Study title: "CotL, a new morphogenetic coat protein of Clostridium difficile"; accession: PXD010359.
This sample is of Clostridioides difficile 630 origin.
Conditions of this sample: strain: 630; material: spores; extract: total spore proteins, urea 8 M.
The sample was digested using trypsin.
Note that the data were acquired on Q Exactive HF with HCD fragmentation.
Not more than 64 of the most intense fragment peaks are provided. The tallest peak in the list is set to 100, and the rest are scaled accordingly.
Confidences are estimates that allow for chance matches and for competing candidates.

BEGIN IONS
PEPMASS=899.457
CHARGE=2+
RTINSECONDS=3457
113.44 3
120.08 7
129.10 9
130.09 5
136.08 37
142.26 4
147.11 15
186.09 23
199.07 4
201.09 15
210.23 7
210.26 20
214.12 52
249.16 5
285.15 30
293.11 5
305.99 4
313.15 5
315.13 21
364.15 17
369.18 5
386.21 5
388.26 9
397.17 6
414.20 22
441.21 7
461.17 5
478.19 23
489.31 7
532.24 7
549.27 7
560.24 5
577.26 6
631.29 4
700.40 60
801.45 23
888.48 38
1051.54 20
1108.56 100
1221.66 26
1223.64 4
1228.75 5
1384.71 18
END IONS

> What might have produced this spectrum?
VNAEYIGYSTPNTGALK
Chance of being right: 99%

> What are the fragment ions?
m/z 129.10: y1-H2O+
m/z 130.09: y1-NH3+
m/z 136.08: imm Y
m/z 147.11: y1+
m/z 186.09: int(NA)
m/z 201.09: int(AE)
m/z 214.12: b2+
m/z 285.15: b3+
m/z 293.11: int(EY)
m/z 313.15: int(TPN)
m/z 315.13: int(NAE)
m/z 364.15: int(AEY)
m/z 386.21: a4+
m/z 388.26: y4+
m/z 397.17: b4-NH3+
m/z 414.20: b4+
m/z 441.21: int(PNTGA)
m/z 478.19: int(NAEY)
m/z 489.31: y5+
m/z 549.27: a5+
m/z 560.24: b5-NH3+
m/z 577.26: b5+
m/z 700.40: y7+
m/z 801.45: y8+
m/z 888.48: y9+
m/z 1051.54: y10+
m/z 1108.56: y11+
m/z 1221.66: y12+
m/z 1384.71: y13+

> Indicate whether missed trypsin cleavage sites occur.
The peptide contains none.